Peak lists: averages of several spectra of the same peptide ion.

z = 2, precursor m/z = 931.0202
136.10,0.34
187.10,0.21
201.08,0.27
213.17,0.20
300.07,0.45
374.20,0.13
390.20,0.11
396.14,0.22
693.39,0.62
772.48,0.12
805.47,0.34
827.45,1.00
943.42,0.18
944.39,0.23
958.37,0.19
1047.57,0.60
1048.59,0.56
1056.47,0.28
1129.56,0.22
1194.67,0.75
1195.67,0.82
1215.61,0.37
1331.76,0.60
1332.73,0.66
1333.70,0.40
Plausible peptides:
  TTDLVHFELLPGLLHR (0.90)
PTMs: none
Calculated monoisotopic mass: 1860.0258 Da
Intensity explained: 34%
Bonds covered: 6 of 15
Ions assigned: b3-H2O (300.07), y13++ (772.48), y7 (805.47), b8 (943.42), y9 (1047.57), b9 (1056.47), y10 (1194.67), y11 (1331.76)

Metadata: Sample: Zea mays. How were the ions fragmented? By HCD. Fragment masses are of low resolution, good to about 0.5 m/z.